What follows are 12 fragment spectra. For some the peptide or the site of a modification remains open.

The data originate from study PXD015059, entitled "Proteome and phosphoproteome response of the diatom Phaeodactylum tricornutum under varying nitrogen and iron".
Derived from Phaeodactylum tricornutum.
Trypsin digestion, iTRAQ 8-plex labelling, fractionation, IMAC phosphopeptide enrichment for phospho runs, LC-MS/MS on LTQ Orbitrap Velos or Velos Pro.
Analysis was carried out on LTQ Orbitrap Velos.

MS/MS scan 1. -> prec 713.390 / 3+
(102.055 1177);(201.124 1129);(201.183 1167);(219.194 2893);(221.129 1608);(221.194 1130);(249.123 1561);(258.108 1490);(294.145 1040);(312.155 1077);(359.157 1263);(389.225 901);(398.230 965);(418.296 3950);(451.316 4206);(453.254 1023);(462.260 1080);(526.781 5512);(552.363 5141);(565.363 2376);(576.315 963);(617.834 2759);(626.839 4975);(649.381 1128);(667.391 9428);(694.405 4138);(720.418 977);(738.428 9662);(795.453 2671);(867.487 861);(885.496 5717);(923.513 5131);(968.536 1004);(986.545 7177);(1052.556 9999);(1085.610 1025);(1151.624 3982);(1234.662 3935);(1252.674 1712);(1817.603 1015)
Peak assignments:
451.316  y1+
552.363  y2+
667.391  y3+
738.428  y4+
885.496  y5+
986.545  y6+
1085.610  y7+
418.296  b1+
565.363  b2+
694.405  b3+
795.453  b4+
923.513  b5+
1052.556  b6+
1151.624  b7+
1252.674  b8+
649.381  y3-H2O+
720.418  y4-H2O+
867.487  y5-H2O+
968.536  y6-H2O+
1234.662  b8-H2O+
201.124  internal-VT
221.129  internal-TF-CO
249.123  internal-TF
258.108  internal-QE
359.157  internal-ETQ
102.055  immonium E
Match: [+304.2054]-IFETQEVTFADTK[+304.2054] as its M+1 isotope
Reliability: firm, 99%

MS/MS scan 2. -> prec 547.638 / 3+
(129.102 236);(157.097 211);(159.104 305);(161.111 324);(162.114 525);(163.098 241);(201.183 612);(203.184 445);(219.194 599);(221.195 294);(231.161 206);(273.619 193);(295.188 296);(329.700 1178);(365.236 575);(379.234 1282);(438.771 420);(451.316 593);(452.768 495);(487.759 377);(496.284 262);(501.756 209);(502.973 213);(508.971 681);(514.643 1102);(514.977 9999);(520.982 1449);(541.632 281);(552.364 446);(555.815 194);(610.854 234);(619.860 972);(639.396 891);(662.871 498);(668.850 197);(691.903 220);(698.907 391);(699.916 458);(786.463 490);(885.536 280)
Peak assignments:
451.316  y1+
552.364  y2+
639.396  y3+
786.463  y4+
885.536  y5+
231.161  b1++
295.188  b2++
501.756  b5++
329.700  b3-H3PO4++
379.234  b4-H3PO4++
452.768  b5-H3PO4++
496.284  b6-H3PO4++
514.977  parent-H3PO4+++
541.632  parent-H2O+++
Match: [+304.2054]-RQS[+79.9663]VFSTK[+304.2054]
Reliability: firm, 99%

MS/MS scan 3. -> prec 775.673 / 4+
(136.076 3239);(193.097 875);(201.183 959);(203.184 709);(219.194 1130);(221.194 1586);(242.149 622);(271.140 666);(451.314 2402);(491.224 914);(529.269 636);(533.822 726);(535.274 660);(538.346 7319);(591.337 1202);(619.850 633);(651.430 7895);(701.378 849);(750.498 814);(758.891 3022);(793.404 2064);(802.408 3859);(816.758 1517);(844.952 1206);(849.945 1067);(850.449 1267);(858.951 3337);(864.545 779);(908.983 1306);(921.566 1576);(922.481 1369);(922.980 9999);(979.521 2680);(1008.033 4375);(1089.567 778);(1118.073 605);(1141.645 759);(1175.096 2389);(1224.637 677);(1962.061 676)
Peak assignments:
451.314  y1+
538.346  y2+
651.430  y3+
750.498  y4+
864.545  y5+
921.566  y6+
1141.645  y8+
533.822  b4++
591.337  b5++
619.850  b6++
701.378  b7++
758.891  b8++
802.408  b9++
858.951  b10++
922.980  b11++
979.521  b12++
1008.033  b13++
1089.567  b14++
1118.073  b15++
1175.096  b16++
1224.637  b17++
922.481  y14-NH3++
793.404  b9-H2O++
849.945  b10-H2O++
242.149  internal-IQ
271.140  internal-GNV
136.076  immonium Y
850.449  b10-H2O++ M+1
Match: [+304.2054]-NQSK[+304.2054]DGYDSIQIGYGNVLSK[+304.2054] as its M+1 isotope
Reliability: firm, 99%

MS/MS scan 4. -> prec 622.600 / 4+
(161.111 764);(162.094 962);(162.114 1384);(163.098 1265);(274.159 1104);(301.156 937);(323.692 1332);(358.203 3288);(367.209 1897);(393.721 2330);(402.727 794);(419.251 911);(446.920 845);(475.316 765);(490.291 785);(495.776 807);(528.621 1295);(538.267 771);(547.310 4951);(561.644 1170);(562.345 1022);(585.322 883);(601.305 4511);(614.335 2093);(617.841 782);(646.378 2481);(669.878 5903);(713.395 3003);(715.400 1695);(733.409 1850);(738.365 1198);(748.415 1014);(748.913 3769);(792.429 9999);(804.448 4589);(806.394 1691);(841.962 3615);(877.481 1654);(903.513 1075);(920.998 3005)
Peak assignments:
601.305  y6+
301.156  y6++
738.365  y7+
669.878  y10++
446.920  y10+++
713.395  y11++
748.913  y12++
792.429  y13++
528.621  y13+++
841.962  y14++
561.644  y14+++
877.481  y15++
585.322  y15+++
920.998  y16++
614.335  y16+++
419.251  b1+
490.291  b2+
547.310  b3+
646.378  b4+
733.409  b5+
804.448  b6+
903.513  b7+
715.400  b5-H2O+
617.841  parent-H2O++++
Match: [+304.2054]-NAGVSAVSASPAK[+304.2054]HPTGGNR as its M+1 isotope
Reliability: firm, 99%

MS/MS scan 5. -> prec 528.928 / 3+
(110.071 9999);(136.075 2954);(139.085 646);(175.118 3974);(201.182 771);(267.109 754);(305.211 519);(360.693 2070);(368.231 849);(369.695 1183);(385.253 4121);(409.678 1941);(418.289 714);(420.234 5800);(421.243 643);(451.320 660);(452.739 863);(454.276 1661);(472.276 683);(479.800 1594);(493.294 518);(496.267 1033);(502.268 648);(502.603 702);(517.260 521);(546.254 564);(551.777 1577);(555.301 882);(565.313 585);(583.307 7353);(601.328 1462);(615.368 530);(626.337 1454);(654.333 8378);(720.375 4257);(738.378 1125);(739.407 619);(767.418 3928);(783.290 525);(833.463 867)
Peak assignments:
175.118  y1+
385.253  y3+
409.678  y6++
420.234  b1+
583.307  b2+
654.333  b3+
767.418  b4+
452.739  b5++
517.260  b6++
368.231  y3-NH3+
454.276  y4-H3PO4+
720.375  y6-H3PO4+
360.693  y6-H3PO4++
833.463  y7-H3PO4+
551.777  b7-H3PO4++
555.301  a2+
626.337  a3+
496.267  parent-H3PO4+++
267.109  internal-HE
110.071  immonium H
136.075  immonium Y
305.211  cleaved tag
421.243  b1+ M+1
Match: [+304.2054]-DYAIHES[+79.9663]PIR
Reliability: firm, 99%

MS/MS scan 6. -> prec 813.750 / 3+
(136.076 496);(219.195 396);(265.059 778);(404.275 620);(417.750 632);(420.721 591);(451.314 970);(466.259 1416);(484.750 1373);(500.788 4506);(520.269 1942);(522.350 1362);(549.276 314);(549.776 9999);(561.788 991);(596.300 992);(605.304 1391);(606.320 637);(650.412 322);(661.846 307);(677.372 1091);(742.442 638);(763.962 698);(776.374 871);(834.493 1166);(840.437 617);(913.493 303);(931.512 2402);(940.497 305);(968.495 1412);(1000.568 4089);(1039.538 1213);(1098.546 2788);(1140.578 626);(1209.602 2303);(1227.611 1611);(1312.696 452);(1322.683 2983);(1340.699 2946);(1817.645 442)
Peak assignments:
451.314  y1+
522.350  y2+
650.412  y3+
834.493  y5+
417.750  y5++
1098.546  y7+
549.776  y7++
606.320  y8++
404.275  b1+
677.372  b4+
840.437  b5+
968.495  b6+
1039.538  b7+
1140.578  b8+
1227.611  b9+
1340.699  b10+
1000.568  y7-H3PO4+
500.788  y7-H3PO4++
940.497  y15-H3PO4++
1209.602  b9-H2O+
1322.683  b10-H2O+
1312.696  a10+
265.059  internal-PS[+79.9663]
136.076  immonium Y
Match: [+304.2054]-VGTDYQATSLPS[+79.9663]PSQAK[+304.2054] as its M+1 isotope
Reliability: firm, 99%

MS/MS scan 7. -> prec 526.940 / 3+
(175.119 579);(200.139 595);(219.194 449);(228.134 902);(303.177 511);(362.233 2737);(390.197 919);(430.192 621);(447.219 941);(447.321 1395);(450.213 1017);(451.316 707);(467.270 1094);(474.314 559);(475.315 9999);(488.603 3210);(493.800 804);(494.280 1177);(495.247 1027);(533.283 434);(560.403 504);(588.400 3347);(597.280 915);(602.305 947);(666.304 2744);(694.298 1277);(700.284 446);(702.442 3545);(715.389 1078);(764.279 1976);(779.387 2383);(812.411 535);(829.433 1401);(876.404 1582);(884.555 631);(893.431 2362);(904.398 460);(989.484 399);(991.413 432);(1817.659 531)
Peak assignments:
175.119  y1+
303.177  y2+
450.213  y3+
597.280  y4+
764.279  y5+
991.413  y7+
362.233  b1+
475.315  b2+
588.400  b3+
702.442  b4+
533.283  y4-CH4SO+
666.304  y5-H3PO4+
700.284  y5-CH4SO+
779.387  y6-H3PO4+
390.197  y6-H3PO4++
893.431  y7-H3PO4+
447.219  y7-H3PO4++
884.555  b6-H3PO4+
447.321  a2+
560.403  a3+
494.280  parent-H3PO4+++
200.139  internal-LN-CO
228.134  internal-LN
Match: [+304.2054]-GLLNLS[+79.9663]FM[+15.9949]QR
Reliability: firm, 99%

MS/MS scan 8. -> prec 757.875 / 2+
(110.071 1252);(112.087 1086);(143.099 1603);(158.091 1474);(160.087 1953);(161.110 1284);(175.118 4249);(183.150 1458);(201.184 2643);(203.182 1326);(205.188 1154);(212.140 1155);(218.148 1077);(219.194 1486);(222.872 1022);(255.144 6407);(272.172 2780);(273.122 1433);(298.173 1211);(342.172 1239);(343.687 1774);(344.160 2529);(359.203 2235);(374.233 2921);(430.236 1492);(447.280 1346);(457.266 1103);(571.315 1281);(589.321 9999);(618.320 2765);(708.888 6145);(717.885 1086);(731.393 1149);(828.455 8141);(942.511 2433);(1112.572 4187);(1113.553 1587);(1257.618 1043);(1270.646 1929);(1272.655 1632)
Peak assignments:
175.118  y1+
272.172  y2+
359.203  y3+
430.236  y4+
618.320  y6+
731.393  y7+
828.455  y8+
942.511  y9+
158.091  y1-NH3+
255.144  y2-NH3+
342.172  y3-NH3+
589.321  b3-H3PO4+
708.888  parent-H3PO4++
298.173  internal-PLS
112.087  immonium R-NH3
Match: [+304.2054]-S[+79.9663]TNPLSTASPR
Reliability: good, 85%
Alternatives: [+304.2054]-ST[+79.9663]NPLSTASPR - speculative, 15%
Positional isomers that this scan does not fully resolve.

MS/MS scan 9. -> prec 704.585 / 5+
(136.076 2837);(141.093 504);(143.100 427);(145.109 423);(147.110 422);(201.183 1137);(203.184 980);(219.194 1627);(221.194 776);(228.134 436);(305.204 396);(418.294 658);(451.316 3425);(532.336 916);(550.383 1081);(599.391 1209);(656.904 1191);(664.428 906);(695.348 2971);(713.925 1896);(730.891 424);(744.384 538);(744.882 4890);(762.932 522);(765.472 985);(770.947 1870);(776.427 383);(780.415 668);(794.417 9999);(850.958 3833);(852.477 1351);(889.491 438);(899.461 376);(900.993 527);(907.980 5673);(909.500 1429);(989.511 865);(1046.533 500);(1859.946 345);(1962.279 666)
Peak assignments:
451.316  y1+
550.383  y2+
664.428  y3+
765.472  y4+
599.391  y5++
656.904  y6++
713.925  y7++
770.947  y8++
852.477  y9++
909.500  y10++
418.294  b1+
532.336  b2+
889.491  b5+
695.348  b9++
744.882  b10++
794.417  b11++
850.958  b12++
907.980  b13++
989.511  b14++
1046.533  b15++
900.993  y10-NH3++
899.461  b13-NH3++
228.134  internal-NL
776.427  internal-NNDK[+304.2054]
136.076  immonium Y
Match: [+304.2054]-LNLEDNDRDVVINYNNDK[+304.2054]TNVK[+304.2054] as its M+1 isotope
Reliability: firm, 99%

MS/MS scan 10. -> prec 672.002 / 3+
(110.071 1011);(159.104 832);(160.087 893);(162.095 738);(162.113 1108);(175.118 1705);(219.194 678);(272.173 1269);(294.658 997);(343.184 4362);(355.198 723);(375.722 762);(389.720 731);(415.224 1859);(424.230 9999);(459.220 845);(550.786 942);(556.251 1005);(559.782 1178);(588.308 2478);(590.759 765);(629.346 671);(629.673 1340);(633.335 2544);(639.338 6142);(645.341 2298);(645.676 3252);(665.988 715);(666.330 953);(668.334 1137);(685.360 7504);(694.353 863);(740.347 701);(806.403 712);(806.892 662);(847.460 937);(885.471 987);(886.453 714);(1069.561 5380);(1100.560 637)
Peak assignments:
175.118  y1+
160.087  y3++
588.308  y6+
294.658  y6++
685.360  y7+
343.184  y7++
885.471  y9+
1069.561  y11+
740.347  y14++
389.720  b4++
668.334  y7-NH3+
847.460  b5-H3PO4+
424.230  b5-H3PO4++
556.251  b7-H2O++
639.338  parent-H3PO4+++
666.330  parent-NH3+++
Match: [+304.2054]-TERSS[+79.9663]PSSIPPTAGSR
Reliability: good, 95%

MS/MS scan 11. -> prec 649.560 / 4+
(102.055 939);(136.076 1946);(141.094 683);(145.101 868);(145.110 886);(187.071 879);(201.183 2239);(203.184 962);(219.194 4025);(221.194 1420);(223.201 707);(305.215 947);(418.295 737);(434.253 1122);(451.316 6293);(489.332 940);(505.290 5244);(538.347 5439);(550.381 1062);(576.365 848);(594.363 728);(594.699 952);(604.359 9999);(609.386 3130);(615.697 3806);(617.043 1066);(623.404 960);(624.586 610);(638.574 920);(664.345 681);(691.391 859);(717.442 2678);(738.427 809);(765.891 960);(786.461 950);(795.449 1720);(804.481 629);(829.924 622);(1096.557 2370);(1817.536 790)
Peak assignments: -
Match: no reliable match

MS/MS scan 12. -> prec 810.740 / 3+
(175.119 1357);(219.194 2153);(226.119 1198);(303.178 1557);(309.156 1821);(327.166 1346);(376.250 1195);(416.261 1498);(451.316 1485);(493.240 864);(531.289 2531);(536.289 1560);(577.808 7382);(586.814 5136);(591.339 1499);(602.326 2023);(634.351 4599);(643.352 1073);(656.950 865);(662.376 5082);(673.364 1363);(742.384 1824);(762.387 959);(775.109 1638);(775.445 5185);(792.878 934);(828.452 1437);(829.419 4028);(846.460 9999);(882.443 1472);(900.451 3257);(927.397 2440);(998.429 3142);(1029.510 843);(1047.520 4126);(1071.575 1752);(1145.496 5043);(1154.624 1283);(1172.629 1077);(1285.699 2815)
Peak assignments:
175.119  y1+
303.178  y2+
416.261  y3+
531.289  y4+
602.326  y5+
673.364  y6+
927.397  y8+
998.429  y9+
1145.496  y10+
792.878  y14++
376.250  b1+
591.339  b3+
662.376  b4+
846.460  b6+
1071.575  b8+
1172.629  b9+
1285.699  b10+
900.451  y9-H3PO4+
1047.520  y10-H3PO4+
828.452  b6-H2O+
1154.624  b9-H2O+
226.119  internal-PQ
309.156  internal-PQT-H2O
327.166  internal-PQT
Match: [+304.2054]-ASQAPSPQTLFASS[+79.9663]AADLQR
Reliability: good, 95%